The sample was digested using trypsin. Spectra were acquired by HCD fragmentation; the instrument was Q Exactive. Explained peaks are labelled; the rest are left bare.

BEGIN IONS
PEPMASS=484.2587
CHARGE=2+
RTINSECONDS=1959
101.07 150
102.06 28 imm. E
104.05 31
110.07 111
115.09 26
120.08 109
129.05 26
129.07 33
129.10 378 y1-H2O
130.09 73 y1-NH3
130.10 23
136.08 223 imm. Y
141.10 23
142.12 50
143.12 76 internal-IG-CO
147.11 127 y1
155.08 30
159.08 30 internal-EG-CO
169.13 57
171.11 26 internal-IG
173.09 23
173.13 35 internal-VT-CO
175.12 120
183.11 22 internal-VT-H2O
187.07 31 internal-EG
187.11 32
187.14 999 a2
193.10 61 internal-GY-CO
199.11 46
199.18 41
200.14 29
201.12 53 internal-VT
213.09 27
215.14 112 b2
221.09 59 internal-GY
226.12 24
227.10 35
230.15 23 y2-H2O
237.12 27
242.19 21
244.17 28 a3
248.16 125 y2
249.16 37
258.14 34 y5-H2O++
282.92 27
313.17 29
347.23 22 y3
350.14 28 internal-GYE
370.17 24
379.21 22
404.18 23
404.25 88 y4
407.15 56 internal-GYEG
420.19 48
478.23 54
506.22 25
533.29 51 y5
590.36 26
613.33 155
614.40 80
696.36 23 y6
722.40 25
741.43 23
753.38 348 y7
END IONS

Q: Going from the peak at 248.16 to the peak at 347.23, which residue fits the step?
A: Difference 99.07, in line with valine (V) (residue mass 99.07).

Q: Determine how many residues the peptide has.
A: 9 amino acid residues.

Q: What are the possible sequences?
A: TIGYEGVTK - 99%

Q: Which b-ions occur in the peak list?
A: b2.

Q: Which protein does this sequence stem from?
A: LD31322p (Dmel\CG12301, Q9VUR2), residues 109 to 117.

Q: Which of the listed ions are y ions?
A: y1, y2, y3, y4, y5, y6 and y7.

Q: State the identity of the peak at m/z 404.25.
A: That peak, m/z 404.25, is y4: the last 4 residues (GVTK), charge 1+.